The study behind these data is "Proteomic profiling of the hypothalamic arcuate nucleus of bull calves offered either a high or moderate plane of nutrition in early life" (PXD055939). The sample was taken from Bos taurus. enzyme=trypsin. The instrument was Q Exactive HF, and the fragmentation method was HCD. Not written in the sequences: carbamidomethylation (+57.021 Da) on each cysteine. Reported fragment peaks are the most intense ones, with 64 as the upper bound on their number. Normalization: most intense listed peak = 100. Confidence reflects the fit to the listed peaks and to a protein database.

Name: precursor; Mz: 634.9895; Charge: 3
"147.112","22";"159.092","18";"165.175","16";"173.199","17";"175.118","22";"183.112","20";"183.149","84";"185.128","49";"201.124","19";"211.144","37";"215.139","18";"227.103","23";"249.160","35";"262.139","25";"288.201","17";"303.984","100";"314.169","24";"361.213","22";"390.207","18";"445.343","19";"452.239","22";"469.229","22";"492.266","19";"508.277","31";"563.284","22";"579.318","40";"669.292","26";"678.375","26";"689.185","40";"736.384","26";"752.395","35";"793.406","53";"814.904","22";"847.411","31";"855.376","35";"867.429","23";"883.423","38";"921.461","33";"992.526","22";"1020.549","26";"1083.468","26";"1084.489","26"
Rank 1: PIPEELGM[+15.9949]VQDVAFVDK
Match probability: 0.98
Modified residues: oxidation on M8
Chemical formula: C85H135N19O28S
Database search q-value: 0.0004
Neutral mass: 1901.947 Da
Peak assignments: 147.112 y1, 262.139 y2, 361.213 y3, 508.277 y4, 579.318 y5, 678.375 y6, 793.406 y7, 921.461 y8, 1020.549 y9, 211.144 b2, 736.384 b7, 883.423 b8, 452.239 y8-H2O++, 183.149 a2, 469.229 int(IPEE)